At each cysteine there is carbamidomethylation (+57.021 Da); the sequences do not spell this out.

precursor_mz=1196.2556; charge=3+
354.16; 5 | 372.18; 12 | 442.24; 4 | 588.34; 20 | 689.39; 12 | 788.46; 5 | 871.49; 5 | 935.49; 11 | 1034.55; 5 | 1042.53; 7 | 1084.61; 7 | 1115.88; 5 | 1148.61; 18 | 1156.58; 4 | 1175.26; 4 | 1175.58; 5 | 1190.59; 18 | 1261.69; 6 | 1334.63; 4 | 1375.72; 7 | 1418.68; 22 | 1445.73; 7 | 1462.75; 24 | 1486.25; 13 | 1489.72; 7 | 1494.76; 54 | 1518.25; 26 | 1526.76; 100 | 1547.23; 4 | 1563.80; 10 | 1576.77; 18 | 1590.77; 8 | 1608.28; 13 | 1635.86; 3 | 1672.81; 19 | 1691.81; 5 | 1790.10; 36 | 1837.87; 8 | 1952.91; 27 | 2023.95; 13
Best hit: EIEYPGQVLRFEDNFDATSNLNVM[+15.9949]VTPTDKK [99%]
Elemental formula: C157H244N40O54S
Precursor error: +4.2 ppm
Intensity explained: 77%
Cleavages seen: 16 of 30
Protein: Oxygen-evolving enhancer protein 2-1, chloroplastic (PSBP1, Q42029)
Location: 116-146
Precursor neutral mass: 3585.745 Da
Residues whose order the peaks leave open: E1-I2, P5-D13, N14-F15, P27-K31
Peaks accounted for: {"b3": 372.18, "y5": 588.34, "y6": 689.39, "y7": 788.46, "y8-CH4SO": 871.49, "y8": 935.49, "y9": 1034.55, "y10": 1148.61, "precursor-NH3+++": 1190.59, "y11": 1261.69, "y12": 1375.72, "y13-NH3": 1445.73, "y13": 1462.75, "y27-CH4SO++": 1494.76, "y27-NH3++": 1518.25, "y27++": 1526.76, "y14": 1563.80, "b13": 1576.77, "b28-NH3++": 1590.77, "y28++": 1608.28, "y29++": 1672.81, "b15": 1837.87, "b16": 1952.91, "b17": 2023.95}

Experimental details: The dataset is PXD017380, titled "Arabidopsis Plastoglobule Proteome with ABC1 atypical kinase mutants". The sample comes from Arabidopsis thaliana. The sample: strain: Col-0; time: 2.5 weeks growth; medium: soil, 16 hour photoperiod. Cleavage enzyme: trypsin. Note that the instrument was Q Exactive.